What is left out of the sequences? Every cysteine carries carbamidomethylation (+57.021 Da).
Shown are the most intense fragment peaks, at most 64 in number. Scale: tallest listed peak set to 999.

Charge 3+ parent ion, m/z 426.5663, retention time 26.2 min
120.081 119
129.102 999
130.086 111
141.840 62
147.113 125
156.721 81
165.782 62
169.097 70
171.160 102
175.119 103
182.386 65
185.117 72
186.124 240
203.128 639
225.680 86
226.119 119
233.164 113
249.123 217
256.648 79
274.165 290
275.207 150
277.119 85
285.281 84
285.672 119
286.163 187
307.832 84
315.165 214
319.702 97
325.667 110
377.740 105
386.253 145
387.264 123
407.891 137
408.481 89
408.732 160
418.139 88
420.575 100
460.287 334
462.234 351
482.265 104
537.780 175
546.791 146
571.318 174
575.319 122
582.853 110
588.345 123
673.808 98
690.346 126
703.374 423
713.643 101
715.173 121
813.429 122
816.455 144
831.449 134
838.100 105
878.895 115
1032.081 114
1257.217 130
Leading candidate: GKEFIDQANKK
Chance of being right: 99%
Organism: Candida albicans; Measured neutral mass: 1276.677 Da; Residues whose order the peaks leave open: G1-K2, A8-N9
Peak assignments: imm F at 120.081; y1-H2O at 129.102; y1-NH3 at 130.086; y1 at 147.113; b2-NH3 at 169.097; b2 at 186.124; y2 at 275.207; y5-NH3 2+ at 286.163; b3 at 315.165; y7 2+ at 408.732; y4 at 460.287; b4 at 462.234; y8 2+ at 482.265; y9-H2O 2+ at 537.780; y9 2+ at 546.791; y5-NH3 at 571.318; b5 at 575.319; y5 at 588.345; b6 at 690.346; y6 at 703.374; y7 at 816.455

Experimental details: Taxonomy: Candida albicans. Recorded for this sample: strain: SC5314; material: biofilm-derived extracellular vesicles; medium: RPMI 1640 with HEPES; time: 48 h biofilm growth. The peptides come from proteins digested with trypsin. Run on Q Exactive HF.